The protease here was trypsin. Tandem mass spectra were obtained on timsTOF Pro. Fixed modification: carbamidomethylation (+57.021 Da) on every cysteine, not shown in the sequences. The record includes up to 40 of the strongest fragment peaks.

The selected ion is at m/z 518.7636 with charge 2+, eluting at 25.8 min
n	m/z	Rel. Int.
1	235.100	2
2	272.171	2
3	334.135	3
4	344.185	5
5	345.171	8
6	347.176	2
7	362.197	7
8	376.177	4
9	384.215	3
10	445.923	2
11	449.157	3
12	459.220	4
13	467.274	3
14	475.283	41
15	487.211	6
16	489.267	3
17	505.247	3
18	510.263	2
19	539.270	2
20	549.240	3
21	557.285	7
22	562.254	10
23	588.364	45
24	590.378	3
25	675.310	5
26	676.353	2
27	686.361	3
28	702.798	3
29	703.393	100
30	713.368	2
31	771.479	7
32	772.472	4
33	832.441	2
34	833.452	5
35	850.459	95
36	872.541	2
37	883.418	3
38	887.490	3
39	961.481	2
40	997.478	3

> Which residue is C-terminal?
That is lysine (K).

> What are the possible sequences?
GEFDIIQSK (prob. 99%)

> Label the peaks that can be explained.
b(3) 334.135, y(3)-H2O 344.185, y(3)-NH3 345.171, y(3) 362.197, b(4) 449.157, y(4) 475.283, int. FDII 489.267, b(5) 562.254, y(5) 588.364, y(6)-NH3 686.361, y(6) 703.393, y(7)-H2O 832.441, y(7) 850.459, y(8)-H2O 961.481

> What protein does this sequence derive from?
Phosphotransferase (PDIGIT_LOCUS8557, A0A9W4UGF0), residues 104 to 112.